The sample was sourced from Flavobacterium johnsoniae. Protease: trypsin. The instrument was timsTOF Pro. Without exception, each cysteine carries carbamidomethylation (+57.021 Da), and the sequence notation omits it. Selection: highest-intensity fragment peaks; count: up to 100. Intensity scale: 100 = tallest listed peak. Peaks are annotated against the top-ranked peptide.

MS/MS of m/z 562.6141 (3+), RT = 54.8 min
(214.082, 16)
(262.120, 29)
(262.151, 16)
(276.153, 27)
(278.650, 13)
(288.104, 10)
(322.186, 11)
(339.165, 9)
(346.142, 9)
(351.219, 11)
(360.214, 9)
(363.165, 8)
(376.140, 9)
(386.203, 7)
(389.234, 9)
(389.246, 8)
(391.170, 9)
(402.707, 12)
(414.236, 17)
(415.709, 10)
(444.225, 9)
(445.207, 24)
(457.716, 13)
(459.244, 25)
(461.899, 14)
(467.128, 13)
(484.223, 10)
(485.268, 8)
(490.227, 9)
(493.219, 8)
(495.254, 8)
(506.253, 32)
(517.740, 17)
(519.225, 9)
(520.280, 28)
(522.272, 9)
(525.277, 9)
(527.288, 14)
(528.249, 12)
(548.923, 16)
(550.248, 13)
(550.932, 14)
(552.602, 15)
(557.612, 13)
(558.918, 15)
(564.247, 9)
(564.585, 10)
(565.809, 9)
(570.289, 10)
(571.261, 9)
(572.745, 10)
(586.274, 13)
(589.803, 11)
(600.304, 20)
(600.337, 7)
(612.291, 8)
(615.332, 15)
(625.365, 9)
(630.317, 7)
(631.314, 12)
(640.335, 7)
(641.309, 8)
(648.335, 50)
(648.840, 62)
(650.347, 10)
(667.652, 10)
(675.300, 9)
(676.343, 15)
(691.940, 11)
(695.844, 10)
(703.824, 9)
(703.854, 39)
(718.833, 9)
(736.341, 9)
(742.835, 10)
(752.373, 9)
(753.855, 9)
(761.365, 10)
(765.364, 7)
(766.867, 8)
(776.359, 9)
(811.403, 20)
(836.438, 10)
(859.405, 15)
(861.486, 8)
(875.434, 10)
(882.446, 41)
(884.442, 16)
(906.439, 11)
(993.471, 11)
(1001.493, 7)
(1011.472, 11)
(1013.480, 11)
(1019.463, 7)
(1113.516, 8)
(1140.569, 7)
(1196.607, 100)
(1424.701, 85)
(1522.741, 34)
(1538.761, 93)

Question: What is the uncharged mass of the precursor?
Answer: Multiplying (m/z − 1.00728) by 3 gives a neutral mass of 1684.820 Da.

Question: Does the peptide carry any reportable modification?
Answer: No modification to report.

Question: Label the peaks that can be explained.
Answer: 262.120: b2, 276.153: y2, 363.165: a3, 386.203: int(GKEA), 389.234: y3, 414.236: int(EVGK), 490.227: b4, 506.253: y8++, 520.280: y4, 570.289: y9++, 589.803: y10-H2O++, 630.317: y5-H2O, 631.314: y5-NH3, 648.335: y5, 703.854: y12-H2O++, 761.365: b13-H2O++, 811.403: y6, 875.434: b8, 882.446: y7, 993.471: y8-H2O, 1011.472: y8, 1196.607: y10, 1424.701: y12, 1538.761: y13

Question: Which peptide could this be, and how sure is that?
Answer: FNEVGKEAYQMLEK
Confidence in the match: 99%